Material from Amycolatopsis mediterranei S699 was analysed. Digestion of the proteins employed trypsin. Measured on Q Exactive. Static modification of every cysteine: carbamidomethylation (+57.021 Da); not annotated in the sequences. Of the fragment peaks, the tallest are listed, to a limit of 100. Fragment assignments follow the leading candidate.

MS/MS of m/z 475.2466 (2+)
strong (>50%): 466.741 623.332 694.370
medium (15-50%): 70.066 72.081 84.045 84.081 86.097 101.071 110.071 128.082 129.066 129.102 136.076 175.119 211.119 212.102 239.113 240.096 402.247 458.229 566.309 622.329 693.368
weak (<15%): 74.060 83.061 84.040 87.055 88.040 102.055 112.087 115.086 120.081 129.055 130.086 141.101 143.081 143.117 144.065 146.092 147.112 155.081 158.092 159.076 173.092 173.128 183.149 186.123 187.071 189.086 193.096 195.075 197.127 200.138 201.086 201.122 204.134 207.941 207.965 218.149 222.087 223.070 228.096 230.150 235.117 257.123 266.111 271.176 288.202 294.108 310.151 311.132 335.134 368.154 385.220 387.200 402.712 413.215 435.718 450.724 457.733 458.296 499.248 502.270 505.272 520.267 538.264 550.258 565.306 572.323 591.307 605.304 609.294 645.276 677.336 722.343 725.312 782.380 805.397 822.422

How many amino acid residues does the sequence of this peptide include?
8 amino acid residues.

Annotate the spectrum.
84.045,imm Q-17
86.097,imm L/I
87.055,imm N
101.071,a1
112.087,imm R-17
136.076,imm Y
158.092,y1-17
175.119,y1
239.113,b2-18
240.096,b2-17
257.123,b2
271.176,y2-17
288.202,y2
310.151,b3-18
311.132,b3-17
335.134,int GYN
368.154,b4-17
385.220,y3-17
402.247,y3
565.306,y4
605.304,y5-17
622.329,y5
693.368,y6

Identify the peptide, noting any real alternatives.
QQAGYNIR
Conf.: firm, 99%

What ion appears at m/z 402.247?
At m/z 402.247 the ion is y3, which denotes the last 3 residues (NIR), charge 1+.